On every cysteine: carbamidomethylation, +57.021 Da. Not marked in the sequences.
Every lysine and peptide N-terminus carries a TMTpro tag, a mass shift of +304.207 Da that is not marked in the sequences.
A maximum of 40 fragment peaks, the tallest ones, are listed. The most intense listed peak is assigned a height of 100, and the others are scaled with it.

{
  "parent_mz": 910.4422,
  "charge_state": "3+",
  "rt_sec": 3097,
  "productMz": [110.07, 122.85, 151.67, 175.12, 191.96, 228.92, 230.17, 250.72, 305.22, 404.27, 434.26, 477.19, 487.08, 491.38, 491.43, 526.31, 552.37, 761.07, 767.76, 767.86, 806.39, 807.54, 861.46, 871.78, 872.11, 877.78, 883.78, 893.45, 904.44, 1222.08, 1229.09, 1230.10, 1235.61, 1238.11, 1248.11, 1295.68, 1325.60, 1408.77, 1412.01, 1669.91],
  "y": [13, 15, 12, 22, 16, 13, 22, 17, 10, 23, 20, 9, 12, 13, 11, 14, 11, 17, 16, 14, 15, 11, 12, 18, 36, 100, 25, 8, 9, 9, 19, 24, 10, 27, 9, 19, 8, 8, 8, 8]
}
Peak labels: precursor-H3PO4^3 = 877.78; y4^2 = 404.27; y1 = 175.12; b1 = 434.26; y8 = 1295.68; b5-H3PO4 = 806.39; y6^2 = 526.31; y4 = 807.54; cleaved tag = 305.22; precursor-H2O^3 = 904.44; y9 = 1408.77
Sequence: ESSES[Phospho]TNTTIEDEDTKVR
Conf.: very low
Next best: ESS[Phospho]ESTNTTIEDEDTKVR - very low; ES[Phospho]SESTNTTIEDEDTKVR - very low; ESSEST[Phospho]NTTIEDEDTKVR - very low
Localization is not certain.
Organism: Mus musculus

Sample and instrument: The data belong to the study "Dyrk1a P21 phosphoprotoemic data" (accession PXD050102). Sample from Mus musculus. Recorded for this sample: material: whole brain; time: postnatal day 21; extract: phosphopeptide immunoaffinity enrichment. Cleavage enzyme: trypsin. Acquisition: HCD on Orbitrap Fusion.